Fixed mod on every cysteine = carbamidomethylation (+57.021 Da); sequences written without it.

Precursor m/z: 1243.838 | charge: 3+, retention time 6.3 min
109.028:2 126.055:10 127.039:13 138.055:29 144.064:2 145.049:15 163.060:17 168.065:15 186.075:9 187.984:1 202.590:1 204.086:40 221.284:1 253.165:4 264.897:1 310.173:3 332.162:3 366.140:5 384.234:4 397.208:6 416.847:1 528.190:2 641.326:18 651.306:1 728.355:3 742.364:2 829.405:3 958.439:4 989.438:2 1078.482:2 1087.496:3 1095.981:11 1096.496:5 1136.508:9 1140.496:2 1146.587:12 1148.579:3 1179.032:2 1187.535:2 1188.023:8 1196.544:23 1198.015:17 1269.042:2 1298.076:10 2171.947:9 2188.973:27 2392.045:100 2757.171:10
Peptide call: LRNPCTSEQN[Glycan:HexNAc2Hex7]CTSPFSYK
How sure: probable, 90%
Modified residues: an N-glycan of composition HexNAc2Hex7 on N10
Formula: C149H237N29O77S2
Calculated monoisotopic mass: 3728.4963 Da
Share of listed intensity explained: 68%
Bond coverage: 9 of 17
Neutral mass: 3728.492 Da
Order not fixed by the main ion series: L1-N3, P4-C5, Q9-N10, C11-T12, S13-F15, Y17-K18
Fragment matches:
* 138.06 = HexNAc fragment
* 144.06 = HexNAc fragment
* 168.07 = HexNAc-2H2O
* 186.08 = HexNAc-H2O
* 204.09 = HexNAc
* 253.17 = b2-NH3
* 310.17 = y2
* 332.16 = internal SPF
* 366.14 = HexHexNAc
* 384.23 = b3
* 397.21 = y3
* 528.19 = Hex2HexNAc
* 641.33 = b5
* 728.36 = y6
* 742.36 = b6
* 829.41 = b7
* 958.44 = b8
* 989.44 = y8
* 1196.54 = Y1^2
* 1298.08 = Y2^2
* 2188.97 = Y0
* 2392.05 = Y1
* 2757.17 = Y3

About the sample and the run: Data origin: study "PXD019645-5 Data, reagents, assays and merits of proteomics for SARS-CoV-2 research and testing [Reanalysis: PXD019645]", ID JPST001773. Enzyme used for proteolysis: trypsin. The instrument was Orbitrap Fusion Lumos.